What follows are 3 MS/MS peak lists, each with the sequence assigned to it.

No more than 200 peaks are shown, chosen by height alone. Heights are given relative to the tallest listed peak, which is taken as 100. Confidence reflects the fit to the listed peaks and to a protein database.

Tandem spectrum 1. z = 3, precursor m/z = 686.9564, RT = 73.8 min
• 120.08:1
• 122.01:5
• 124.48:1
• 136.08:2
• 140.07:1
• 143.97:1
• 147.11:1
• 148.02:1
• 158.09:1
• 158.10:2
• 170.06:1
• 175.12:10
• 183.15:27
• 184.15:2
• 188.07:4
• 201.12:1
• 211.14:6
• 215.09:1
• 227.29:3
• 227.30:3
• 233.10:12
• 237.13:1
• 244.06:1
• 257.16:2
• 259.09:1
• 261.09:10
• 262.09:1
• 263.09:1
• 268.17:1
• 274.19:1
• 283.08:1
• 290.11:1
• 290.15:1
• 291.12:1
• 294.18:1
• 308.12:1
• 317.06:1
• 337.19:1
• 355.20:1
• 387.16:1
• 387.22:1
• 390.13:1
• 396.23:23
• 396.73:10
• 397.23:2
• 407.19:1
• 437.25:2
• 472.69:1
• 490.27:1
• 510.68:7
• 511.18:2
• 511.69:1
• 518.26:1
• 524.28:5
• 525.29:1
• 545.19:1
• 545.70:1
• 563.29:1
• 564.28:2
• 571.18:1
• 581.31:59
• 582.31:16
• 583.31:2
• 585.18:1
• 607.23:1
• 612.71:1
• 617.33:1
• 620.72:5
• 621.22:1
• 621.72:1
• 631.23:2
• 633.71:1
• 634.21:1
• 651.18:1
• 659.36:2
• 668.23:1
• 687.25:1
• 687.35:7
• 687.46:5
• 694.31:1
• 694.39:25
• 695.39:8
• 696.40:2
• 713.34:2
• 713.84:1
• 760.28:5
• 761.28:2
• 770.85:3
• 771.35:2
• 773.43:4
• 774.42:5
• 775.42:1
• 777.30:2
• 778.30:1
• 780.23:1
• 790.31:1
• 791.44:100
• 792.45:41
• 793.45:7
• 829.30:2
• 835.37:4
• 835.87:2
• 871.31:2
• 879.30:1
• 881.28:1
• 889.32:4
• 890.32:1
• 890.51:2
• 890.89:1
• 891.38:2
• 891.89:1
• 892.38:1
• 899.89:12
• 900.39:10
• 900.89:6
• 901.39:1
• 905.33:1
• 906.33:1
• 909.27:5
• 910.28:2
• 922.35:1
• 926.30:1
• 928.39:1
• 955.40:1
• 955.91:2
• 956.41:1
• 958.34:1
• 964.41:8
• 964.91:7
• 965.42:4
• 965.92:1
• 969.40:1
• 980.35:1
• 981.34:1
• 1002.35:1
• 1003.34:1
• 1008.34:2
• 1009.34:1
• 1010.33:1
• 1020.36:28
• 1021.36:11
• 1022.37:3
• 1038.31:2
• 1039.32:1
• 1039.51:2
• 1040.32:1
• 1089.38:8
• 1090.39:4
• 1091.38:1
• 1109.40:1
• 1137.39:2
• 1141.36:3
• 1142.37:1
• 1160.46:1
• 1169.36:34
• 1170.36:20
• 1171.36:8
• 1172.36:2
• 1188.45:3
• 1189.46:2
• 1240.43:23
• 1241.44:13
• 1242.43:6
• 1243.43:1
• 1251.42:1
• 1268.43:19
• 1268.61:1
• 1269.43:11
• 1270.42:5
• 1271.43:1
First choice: MEEEDRDDC(mmts)VPIGSYVR 0.99
Modifications: methylthio (MMTS) blocking on C9
Theoretical neutral mass: 2057.8493 Da
Share of listed intensity explained: 83%
Stretches of unproven order: none
Interpreted peaks: Y immonium = 136.08, y1-NH3 = 158.09, y1 = 175.12, int PI-CO = 183.15, int PI-CO iso1 = 184.15, int PI = 211.14, a2 = 233.10, y2-NH3 = 257.16, int EE = 259.09, b2 = 261.09, b2 iso1 = 262.09, int PIG = 268.17, y2 = 274.19, int GSY-H2O = 290.11, int GSY = 308.12, int PIGS = 355.20, int DRD = 387.16, y7-H2O++ = 387.22, b3 = 390.13, y7++ = 396.23, y7++ iso1 = 396.73, y7++ iso2 = 397.23, int GSYV = 407.19, y3 = 437.25, b8++ = 510.68, b8++ iso1 = 511.18, b8++ iso2 = 511.69, int PIGSY = 518.26, y4 = 524.28, y4 iso1 = 525.29, y5-H2O = 563.29, y5-NH3 = 564.28, y5 = 581.31, y5 iso1 = 582.31, y5 iso2 = 583.31, b9++ = 585.18, int PIGSYV = 617.33, b5 = 634.21, y6 = 694.39, y6 iso1 = 695.39, y6 iso2 = 696.40, y12++ = 713.34, y12++ iso1 = 713.84, y13++ = 770.85, y13++ iso1 = 771.35, y7-H2O = 773.43, y7-NH3 = 774.42, y7-NH3 iso1 = 775.42, b6 = 790.31, y7 = 791.44, y7 iso1 = 792.45, y7 iso2 = 793.45, y14++ = 835.37, y14++ iso1 = 835.87, y8 = 890.51, y15-H2O++ = 890.89, y15-NH3++ = 891.38, y15-NH3++ iso1 = 891.89, y15++ = 899.89, y15++ iso1 = 900.39, y15++ iso2 = 900.89, y15++ iso3 = 901.39, b7 = 905.33, b7 iso1 = 906.33, y16-H2O++ = 955.40, y16-H2O++ iso1 = 955.91, y16-H2O++ iso2 = 956.41, y16++ = 964.41, y16++ iso1 = 964.91, y16++ iso2 = 965.42, y16++ iso3 = 965.92, b8-H2O = 1002.35, b8-H2O iso1 = 1003.34, b8 = 1020.36, b8 iso1 = 1021.36, b8 iso2 = 1022.37, y9 = 1039.51, a9 = 1141.36, b9 = 1169.36, b9 iso1 = 1170.36, b9 iso2 = 1171.36, b9 iso3 = 1172.36, a10 = 1240.43, a10 iso1 = 1241.44, a10 iso2 = 1242.43, a10 iso3 = 1243.43, b10 = 1268.43, b10 iso1 = 1269.43, b10 iso2 = 1270.42, b10 iso3 = 1271.43

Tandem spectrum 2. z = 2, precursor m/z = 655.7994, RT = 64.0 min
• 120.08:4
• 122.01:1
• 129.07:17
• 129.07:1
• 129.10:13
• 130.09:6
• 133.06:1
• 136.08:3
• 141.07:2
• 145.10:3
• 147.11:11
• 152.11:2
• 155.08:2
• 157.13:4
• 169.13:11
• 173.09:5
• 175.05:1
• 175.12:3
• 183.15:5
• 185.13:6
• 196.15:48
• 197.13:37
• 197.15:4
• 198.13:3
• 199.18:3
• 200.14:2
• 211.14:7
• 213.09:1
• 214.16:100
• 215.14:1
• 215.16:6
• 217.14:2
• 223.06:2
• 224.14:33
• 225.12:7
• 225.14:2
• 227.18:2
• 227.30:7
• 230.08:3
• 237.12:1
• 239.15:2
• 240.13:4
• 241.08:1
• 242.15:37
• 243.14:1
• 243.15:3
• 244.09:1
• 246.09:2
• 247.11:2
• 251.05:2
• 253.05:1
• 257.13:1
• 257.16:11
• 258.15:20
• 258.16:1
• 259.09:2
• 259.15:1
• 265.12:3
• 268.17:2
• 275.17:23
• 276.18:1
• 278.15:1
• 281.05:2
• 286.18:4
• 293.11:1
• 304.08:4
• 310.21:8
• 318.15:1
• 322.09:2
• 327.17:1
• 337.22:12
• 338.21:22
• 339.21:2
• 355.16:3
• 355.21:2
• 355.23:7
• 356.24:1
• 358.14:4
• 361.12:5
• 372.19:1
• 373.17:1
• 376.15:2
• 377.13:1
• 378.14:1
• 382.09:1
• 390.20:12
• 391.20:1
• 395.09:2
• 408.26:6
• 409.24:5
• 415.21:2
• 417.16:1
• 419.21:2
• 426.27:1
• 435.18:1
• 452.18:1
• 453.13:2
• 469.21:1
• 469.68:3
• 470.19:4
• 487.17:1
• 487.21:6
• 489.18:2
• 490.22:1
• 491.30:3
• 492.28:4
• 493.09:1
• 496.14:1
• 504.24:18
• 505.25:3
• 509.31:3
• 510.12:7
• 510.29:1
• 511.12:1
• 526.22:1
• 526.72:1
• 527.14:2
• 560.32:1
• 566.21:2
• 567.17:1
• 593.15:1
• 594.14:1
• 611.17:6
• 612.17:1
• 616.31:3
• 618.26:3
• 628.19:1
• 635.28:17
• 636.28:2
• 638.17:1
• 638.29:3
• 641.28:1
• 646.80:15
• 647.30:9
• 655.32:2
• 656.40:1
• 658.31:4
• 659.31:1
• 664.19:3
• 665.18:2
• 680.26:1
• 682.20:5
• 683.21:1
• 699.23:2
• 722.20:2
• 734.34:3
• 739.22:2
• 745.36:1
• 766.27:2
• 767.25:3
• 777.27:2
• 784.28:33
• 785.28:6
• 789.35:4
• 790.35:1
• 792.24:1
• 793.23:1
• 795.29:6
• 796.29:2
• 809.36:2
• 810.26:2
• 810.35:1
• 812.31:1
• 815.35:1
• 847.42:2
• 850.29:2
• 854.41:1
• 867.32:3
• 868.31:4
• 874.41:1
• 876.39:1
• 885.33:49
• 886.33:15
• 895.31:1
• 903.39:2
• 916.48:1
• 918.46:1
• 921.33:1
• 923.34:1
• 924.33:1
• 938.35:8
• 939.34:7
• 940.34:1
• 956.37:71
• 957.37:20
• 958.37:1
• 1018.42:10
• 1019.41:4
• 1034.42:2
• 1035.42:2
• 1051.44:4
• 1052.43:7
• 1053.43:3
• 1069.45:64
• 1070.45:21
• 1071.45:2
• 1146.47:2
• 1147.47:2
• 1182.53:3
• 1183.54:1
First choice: QIIATC(mmts)MNDQK 0.99
Modifications: methylthio (MMTS) blocking on C6
Theoretical neutral mass: 1309.5829 Da
Share of listed intensity explained: 74%
Stretches of unproven order: none
Interpreted peaks: y1-H2O = 129.10, y1-NH3 = 130.09, int AT-CO = 145.10, y1 = 147.11, int AT-H2O = 155.08, int IA-CO = 157.13, int AT = 173.09, int IA = 185.13, int II-CO = 199.18, a2 = 214.16, a2 iso1 = 215.16, int TC(mmts)-CO = 223.06, b2-H2O = 224.14, b2-NH3 = 225.12, b2-H2O iso1 = 225.14, int II = 227.18, int ND = 230.08, b2 = 242.15, b2 iso1 = 243.15, int DQ = 244.09, int MN = 246.09, int TC(mmts) = 251.05, int C(mmts)M-CO = 253.05, y2-H2O = 257.16, y2-NH3 = 258.15, y2-H2O iso1 = 258.16, y2-NH3 iso1 = 259.15, int IAT-H2O = 268.17, y2 = 275.17, y2 iso1 = 276.18, int C(mmts)M = 281.05, int IAT = 286.18, int ATC(mmts)-H2O = 304.08, y5++ = 318.15, int ATC(mmts) = 322.09, b3-H2O = 337.22, b3-NH3 = 338.21, b3-NH3 iso1 = 339.21, b3 = 355.23, b3 iso1 = 356.24, int NDQ = 358.14, int MND = 361.12, y3-H2O = 372.19, y3-NH3 = 373.17, int TC(mmts)M = 382.09, y3 = 390.20, y3 iso1 = 391.20, int C(mmts)MN = 395.09, b4-H2O = 408.26, b4-NH3 = 409.24, b4 = 426.27, int IATC(mmts) = 435.18, int ATC(mmts)M = 453.13, y8-H2O++ = 469.68, y4-NH3 = 487.21, int MNDQ = 489.18, int TC(mmts)MN = 496.14, y4 = 504.24, y4 iso1 = 505.25, b5-H2O = 509.31, int C(mmts)MND = 510.12, b5-NH3 = 510.29, int C(mmts)MND iso1 = 511.12, y9-H2O++ = 526.22, y9-H2O++ iso1 = 526.72, y5-NH3 = 618.26, y5 = 635.28, y5 iso1 = 636.28, parent-H2O++ = 646.80, parent-H2O++ iso1 = 647.30, b6-H2O = 658.31, b6-H2O iso1 = 659.31, y6-H2O = 766.27, y6-NH3 = 767.25, y6 = 784.28, y6 iso1 = 785.28, b7-H2O = 789.35, b7-H2O iso1 = 790.35, y7-H2O = 867.32, y7-NH3 = 868.31, y7 = 885.33, y7 iso1 = 886.33, b8-H2O = 903.39, y8-H2O = 938.35, y8-NH3 = 939.34, y8-NH3 iso1 = 940.34, y8 = 956.37, y8 iso1 = 957.37, y8 iso2 = 958.37, b9-H2O = 1018.42, b9-NH3 = 1019.41, y9-H2O = 1051.44, y9-NH3 = 1052.43, y9-NH3 iso1 = 1053.43, y9 = 1069.45, y9 iso1 = 1070.45, b10-H2O = 1146.47, b10-H2O iso1 = 1147.47, y10 = 1182.53, y10 iso1 = 1183.54

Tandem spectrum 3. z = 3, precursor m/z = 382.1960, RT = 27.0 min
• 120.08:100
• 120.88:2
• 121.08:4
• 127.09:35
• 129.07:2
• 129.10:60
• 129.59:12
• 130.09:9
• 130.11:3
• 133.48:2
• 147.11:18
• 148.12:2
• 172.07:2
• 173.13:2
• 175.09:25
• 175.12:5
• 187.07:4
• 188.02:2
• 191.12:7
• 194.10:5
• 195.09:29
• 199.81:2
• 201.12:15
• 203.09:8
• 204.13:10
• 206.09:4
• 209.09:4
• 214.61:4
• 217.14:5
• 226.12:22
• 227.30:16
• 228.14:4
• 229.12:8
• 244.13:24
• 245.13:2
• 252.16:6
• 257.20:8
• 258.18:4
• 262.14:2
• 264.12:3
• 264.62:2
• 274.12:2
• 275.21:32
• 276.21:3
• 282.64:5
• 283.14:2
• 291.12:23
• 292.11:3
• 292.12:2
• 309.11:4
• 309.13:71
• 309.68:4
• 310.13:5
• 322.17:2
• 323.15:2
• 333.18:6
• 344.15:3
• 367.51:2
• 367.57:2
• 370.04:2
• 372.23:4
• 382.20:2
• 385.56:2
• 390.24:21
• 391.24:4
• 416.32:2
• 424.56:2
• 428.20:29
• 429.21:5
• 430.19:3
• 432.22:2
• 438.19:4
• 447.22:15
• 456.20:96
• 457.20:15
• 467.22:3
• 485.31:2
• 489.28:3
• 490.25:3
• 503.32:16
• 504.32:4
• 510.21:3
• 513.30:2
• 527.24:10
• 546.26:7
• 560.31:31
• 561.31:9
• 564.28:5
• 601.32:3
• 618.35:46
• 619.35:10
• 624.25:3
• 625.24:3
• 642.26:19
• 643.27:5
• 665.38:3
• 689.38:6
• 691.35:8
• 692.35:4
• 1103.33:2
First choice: HGNFADIDKK 0.99
Modifications: none
Theoretical neutral mass: 1143.5673 Da
Share of listed intensity explained: 72%
Stretches of unproven order: H1-G2
Interpreted peaks: F immonium = 120.08, F immonium iso1 = 121.08, y1-H2O = 129.10, y2-NH3++ = 129.59, y1-NH3 = 130.09, y1-H2O iso1 = 130.11, y1 = 147.11, y1 iso1 = 148.12, int GN = 172.07, int AD = 187.07, b2 = 195.09, int DI-CO = 201.12, int DI = 229.12, int DK = 244.13, int DK iso1 = 245.13, y4++ = 252.16, y2-H2O = 257.20, y2-NH3 = 258.18, b5++ = 264.12, b5++ iso1 = 264.62, y2 = 275.21, y2 iso1 = 276.21, b3-H2O = 291.12, b3-NH3 = 292.11, b3-H2O iso1 = 292.12, b3 = 309.13, y5++ = 309.68, b3 iso1 = 310.13, int DID = 344.15, y3-H2O = 372.23, parent+++ = 382.20, y3 = 390.24, y3 iso1 = 391.24, a4 = 428.20, a4 iso1 = 429.21, b4-H2O = 438.19, b4 = 456.20, b4 iso1 = 457.20, y4-H2O = 485.31, y4 = 503.32, y4 iso1 = 504.32, b5-NH3 = 510.21, b5 = 527.24, y5-NH3 = 601.32, y5 = 618.35, y5 iso1 = 619.35, b6-H2O = 624.25, b6-NH3 = 625.24, b6 = 642.26, b6 iso1 = 643.27, y6 = 689.38

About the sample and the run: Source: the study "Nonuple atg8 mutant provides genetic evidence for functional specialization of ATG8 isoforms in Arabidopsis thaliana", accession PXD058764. The biological material was derived from Arabidopsis thaliana. Sample conditions: strain: Col-0; material: seedlings, 7-day-old; extract: streptavidin pull-down of biotinylated proteins, on-bead trypsin digest. Protein digestion was performed with trypsin. Instrument used: Orbitrap Exploris 480. Fragmentation used: HCD.